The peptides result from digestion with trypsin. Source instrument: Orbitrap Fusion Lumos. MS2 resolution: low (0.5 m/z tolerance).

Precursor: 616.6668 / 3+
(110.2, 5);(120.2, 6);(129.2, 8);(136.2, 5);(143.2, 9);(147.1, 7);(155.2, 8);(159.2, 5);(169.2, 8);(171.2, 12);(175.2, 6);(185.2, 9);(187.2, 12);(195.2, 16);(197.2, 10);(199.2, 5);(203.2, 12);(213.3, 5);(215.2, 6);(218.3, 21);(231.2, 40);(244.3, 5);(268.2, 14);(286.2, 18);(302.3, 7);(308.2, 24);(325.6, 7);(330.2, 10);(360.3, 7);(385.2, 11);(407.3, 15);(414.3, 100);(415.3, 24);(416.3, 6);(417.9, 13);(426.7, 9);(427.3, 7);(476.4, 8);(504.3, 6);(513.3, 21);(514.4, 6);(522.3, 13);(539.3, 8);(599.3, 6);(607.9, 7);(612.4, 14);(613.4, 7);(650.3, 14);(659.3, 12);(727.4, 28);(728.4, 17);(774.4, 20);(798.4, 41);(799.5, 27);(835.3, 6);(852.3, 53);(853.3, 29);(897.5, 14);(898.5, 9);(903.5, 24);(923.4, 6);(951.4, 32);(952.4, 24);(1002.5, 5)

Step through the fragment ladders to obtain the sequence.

The precursor has m/z 616.6668 and charge 3+, which gives a neutral mass of 1846.979 Da.

With water plus a proton (19.018) as the starting point, the y ladder from the C-terminus reads:
y1 147.1: +128.1 = K/Q
y2 218.3: +71.2 = A
y4 414.3: +196.0 = a gap that could be P + V
y5 513.3: +99.0 = V
y6 612.4: +99.1 = V
y7 727.4: +115.0 = D
y8 798.4: +71.0 = A
y9 897.5: +99.1 = V
How far from the last y ion to MH+? 950.5 = an unread stretch

We read the b series from the N-terminus, starting from a proton (1.007):
b2 195.2: +194.2 = a gap that could be G + H, or P + P
b3 308.2: +113.0 = L/I
b4 407.3: +99.1 = V
b5 522.3: +115.0 = D
b6 650.3: +128.0 = K/Q
b8 852.3: +202.0 = a gap that could be A + M, or D + S, or T + T
b9 951.4: +99.1 = V

That gives <194.2>LVD(K/Q)<202.0>VVADVV<196.0>A(K/Q); these steps do not settle the rest. L = Leu or Ile.

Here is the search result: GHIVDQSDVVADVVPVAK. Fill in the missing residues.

The gap of 194.2 is GH, calculated 194.080.
The gap of 202.0 is SD, calculated 202.059.
The gap of 196.0 is PV, calculated 196.121.
Peptide mass: 1846.979 Da (calculated).

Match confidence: secure, 99%
What each peak is:
110.2 Imm-H
129.2 y1-H2O
147.1 y1
159.2 y3++
195.2 b2
218.3 y2
308.2 b3
325.6 b6++
407.3 b4
414.3 y4
415.3 y4 iso1
426.7 b8++
476.4 b9++
504.3 b5-H2O
513.3 y5
514.4 y5 iso1
522.3 b5
612.4 y6
613.4 y6 iso1
650.3 b6
659.3 b13-H2O++
727.4 y7
728.4 y7 iso1
798.4 y8
835.3 b8-NH3
852.3 b8
853.3 b8 iso1
897.5 y9
898.5 y9 iso1
951.4 b9
952.4 b9 iso1